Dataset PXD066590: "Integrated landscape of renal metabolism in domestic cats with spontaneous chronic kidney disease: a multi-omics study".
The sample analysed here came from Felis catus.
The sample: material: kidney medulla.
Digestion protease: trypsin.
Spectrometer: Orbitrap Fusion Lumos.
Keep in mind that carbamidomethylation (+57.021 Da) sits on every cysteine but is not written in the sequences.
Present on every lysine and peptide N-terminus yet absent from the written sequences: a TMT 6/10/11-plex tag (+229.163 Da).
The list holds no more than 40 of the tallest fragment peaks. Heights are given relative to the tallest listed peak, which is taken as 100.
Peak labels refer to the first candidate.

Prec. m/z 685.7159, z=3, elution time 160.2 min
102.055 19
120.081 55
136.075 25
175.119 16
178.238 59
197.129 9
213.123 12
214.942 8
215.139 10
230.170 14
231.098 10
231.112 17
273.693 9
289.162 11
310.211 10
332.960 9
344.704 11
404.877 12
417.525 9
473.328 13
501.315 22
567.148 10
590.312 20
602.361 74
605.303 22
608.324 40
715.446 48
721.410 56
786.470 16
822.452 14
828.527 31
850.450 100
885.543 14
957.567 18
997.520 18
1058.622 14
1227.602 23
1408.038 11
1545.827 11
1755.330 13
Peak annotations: y1 +R 175.12 | y2 +N 289.16 | y4 +LV 501.32 | y5 +T 602.36 | y6 +L 715.45 | y7 +L 828.53 | y8 +E 957.57 | y9 +T 1058.62 | b4 608.32 | b5 +L 721.41 | b6 +E 850.45 | b7 +F 997.52 | b9 +TE 1227.60 | b4-H2O 590.31 | a6 822.45 | internal LT-H2O 197.13 | internal LT 215.14 | internal TE 231.10 | imm E 102.06 | imm F 120.08 | intact tag 230.17
Candidate: FGSSLEFTELLTLVNR 0.99
Explained intensity: 68%; Cleavages seen: 11 of 15; From protein: Caspase-6 (CASP6, A0ABI7Y3V9); Protein positions: 256-271; Observed mass: 2054.126 Da; Order not shown by the fragments: F1-S4, L13-V14